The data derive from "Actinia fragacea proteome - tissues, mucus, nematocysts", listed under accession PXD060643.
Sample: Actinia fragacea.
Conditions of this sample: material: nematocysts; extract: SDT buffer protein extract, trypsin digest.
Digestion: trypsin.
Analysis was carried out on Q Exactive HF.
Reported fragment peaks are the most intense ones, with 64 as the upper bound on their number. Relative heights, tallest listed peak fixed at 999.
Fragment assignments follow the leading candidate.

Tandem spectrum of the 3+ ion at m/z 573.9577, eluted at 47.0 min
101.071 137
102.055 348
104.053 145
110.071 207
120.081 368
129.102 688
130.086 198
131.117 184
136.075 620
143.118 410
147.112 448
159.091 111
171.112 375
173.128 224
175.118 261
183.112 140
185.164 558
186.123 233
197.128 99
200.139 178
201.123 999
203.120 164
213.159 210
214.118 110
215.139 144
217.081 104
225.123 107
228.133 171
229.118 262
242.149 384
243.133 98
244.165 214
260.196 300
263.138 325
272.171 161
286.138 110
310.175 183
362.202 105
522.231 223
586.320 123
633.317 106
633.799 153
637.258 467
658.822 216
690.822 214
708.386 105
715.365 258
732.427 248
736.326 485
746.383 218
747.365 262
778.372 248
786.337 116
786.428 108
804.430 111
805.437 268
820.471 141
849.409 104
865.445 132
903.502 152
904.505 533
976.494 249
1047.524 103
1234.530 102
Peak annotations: y1 = 147.112, y3 = 362.202, y4 = 522.231, y5 = 637.258, y6 = 736.326, y7 = 849.409, b2 = 213.159, y1-H2O = 129.102, y1-NH3 = 130.086, a2 = 185.164, imm Q = 101.071, imm E = 102.055
Best match: LVSLSEQNLVDC[+57.0215]SQK (99%)
Molecular formula: C71H122N20O27S
Calculated monoisotopic mass: 1718.8509 Da
Precursor mass error: +0.2 ppm
Bonds covered: 7 of 14
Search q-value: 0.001
From protein: Cathepsin L1-like (LOC116305713, A0A6P8J027)
Protein positions: 158-172